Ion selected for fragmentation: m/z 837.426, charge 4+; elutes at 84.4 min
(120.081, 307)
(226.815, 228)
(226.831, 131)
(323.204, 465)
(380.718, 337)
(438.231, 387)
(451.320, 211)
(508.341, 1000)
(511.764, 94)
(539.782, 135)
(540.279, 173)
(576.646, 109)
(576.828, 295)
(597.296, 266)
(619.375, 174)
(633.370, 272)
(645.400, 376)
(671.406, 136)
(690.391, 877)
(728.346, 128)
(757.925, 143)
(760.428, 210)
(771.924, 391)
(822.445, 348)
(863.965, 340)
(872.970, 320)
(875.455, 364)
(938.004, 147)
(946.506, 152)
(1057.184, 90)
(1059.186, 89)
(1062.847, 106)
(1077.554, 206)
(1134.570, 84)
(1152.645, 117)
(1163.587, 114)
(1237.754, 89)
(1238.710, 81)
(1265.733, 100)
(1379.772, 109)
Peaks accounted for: 120.081 = F immonium | 323.204 = y3++ | 380.718 = y4++ | 438.231 = y5++ | 451.320 = y1 | 508.341 = y2 | 511.764 = y6++ | 540.279 = y7++ | 576.828 = b8++ | 597.296 = y8++ | 633.370 = b9++ | 645.400 = y3 | 690.391 = b10++ | 728.346 = y10++ | 760.428 = y4 | 771.924 = b11++ | 822.445 = b12++ | 863.965 = b13-H2O++ | 872.970 = b13++ | 875.455 = y5 | 946.506 = b14++ | 1077.554 = b16++ | 1134.570 = b17++ | 1152.645 = b8 | 1265.733 = b9 | 1379.772 = b10
Best match: [+304.2071]-FRPYVGAGINYTTFFDNGFN[+0.9840]DHGK[+304.2071] (95%); [+304.2071]-FRPYVGAGINYTTFFDN[+0.9840]GFNDHGK[+304.2071] (5%)
Modifications: a TMTpro tag on the N-terminus, deamidation on N20 and a TMTpro tag on K24
Share of listed intensity explained: 82%
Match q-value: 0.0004
Measured neutral mass: 3345.675 Da
Residues whose order the peaks leave open: F1-G8, F15-D16

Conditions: The digesting enzyme was trypsin. Source instrument: Orbitrap Fusion Lumos.